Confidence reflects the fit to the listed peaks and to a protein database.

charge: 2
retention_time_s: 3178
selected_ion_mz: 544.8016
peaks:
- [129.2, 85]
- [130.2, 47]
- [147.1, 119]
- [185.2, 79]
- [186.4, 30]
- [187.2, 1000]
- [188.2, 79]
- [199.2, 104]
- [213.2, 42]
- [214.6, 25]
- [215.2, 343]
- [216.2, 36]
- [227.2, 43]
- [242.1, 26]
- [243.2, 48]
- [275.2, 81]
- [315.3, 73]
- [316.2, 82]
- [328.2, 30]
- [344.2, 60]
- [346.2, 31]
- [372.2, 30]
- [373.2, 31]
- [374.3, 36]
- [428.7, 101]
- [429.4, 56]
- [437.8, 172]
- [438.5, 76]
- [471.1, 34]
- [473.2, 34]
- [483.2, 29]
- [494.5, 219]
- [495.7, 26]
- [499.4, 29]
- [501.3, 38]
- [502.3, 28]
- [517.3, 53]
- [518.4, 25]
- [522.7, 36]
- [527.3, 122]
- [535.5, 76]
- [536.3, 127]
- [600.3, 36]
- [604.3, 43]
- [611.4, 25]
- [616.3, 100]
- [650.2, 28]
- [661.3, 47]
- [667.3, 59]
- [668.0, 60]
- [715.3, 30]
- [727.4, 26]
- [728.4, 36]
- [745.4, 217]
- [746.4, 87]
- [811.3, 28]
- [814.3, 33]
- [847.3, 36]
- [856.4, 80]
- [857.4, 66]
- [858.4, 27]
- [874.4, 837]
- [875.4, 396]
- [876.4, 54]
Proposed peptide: TLEENQVKK
P(correct): 0.99
Formula: C46H81N13O17; Precursor mass error: +1.2 ppm; Share of listed intensity explained: 67%; Protein: Structural maintenance of chromosomes protein 1A (Smc1a, Q9CU62); Taxon: Mus musculus; Precursor neutral mass: 1087.589 Da; Termini: one end was not made by the enzyme; Residues the ladder does not order: N5-Q6
Fragment matches: 147.1 y1 +K | 275.2 y2 +K | 374.3 y3 +V | 616.3 y5 +NQ | 745.4 y6 +E | 373.2 y6^2 | 874.4 y7 +E | 437.8 y7^2 | 494.5 y8^2 +L | 215.2 b2 +TL | 344.2 b3 +E | 473.2 b4 +E | 715.3 b6 +NQ | 814.3 b7 +V | 727.4 y6-H2O | 728.4 y6-NH3 | 856.4 y7-H2O | 428.7 y7-H2O^2 | 187.2 a2 | 316.2 a3 | 746.4 y6 iso1 | 875.4 y7 iso1

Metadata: Sampled organism(s): Mus musculus. The study asks how neurodevelopmental disorder genes TBLR1, ANKRD11 and SETD5 assemble with the NCoR corepressor into a SET3C-like complex, and whether pathogenic missense mutations disrupt it. Tagged wild-type or mutant baits (TBLR1-mCherry in TBLR1-null Flp-In T-REx 293 cells, EGFP-ANKRD11, EGFP-SETD5) were immunoprecipitated in triplicate transfections and co-purifying proteins were identified by mass spectrometry. The enzyme used for digestion was trypsin. Ions fragmented via HCD. Fragments were measured at unit resolution, so match them within 0.5 m/z.